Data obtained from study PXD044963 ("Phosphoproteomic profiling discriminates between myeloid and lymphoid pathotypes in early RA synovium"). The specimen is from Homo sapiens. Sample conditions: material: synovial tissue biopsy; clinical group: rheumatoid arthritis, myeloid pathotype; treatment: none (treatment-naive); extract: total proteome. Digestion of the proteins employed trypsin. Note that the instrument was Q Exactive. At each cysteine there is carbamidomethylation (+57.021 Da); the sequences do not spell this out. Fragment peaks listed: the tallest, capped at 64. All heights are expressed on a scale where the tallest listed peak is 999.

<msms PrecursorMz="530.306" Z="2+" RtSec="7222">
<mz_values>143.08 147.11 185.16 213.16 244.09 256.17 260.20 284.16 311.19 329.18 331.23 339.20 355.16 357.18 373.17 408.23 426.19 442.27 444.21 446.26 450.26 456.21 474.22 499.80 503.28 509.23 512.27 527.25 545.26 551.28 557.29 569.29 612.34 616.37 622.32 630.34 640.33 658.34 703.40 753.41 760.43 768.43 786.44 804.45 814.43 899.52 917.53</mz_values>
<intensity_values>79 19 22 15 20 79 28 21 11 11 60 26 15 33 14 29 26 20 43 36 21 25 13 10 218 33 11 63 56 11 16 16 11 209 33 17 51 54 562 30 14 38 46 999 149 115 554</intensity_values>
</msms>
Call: [+43.0058]-VLTSLGDAIK
Est. probability: 0.80
Interpreted peaks:
- 143.08: b1
- 147.11: y1
- 244.09: GDA internal
- 256.17: b2
- 260.20: y2
- 331.23: y3
- 339.20: b3-H2O
- 357.18: LGDA internal
- 373.17: SLGD internal
- 446.26: y4
- 450.26: y9-H2O(2+)
- 503.28: y5
- 616.37: y6
- 703.40: y7
- 786.44: y8-H2O
- 804.45: y8
- 899.52: y9-H2O
- 917.53: y9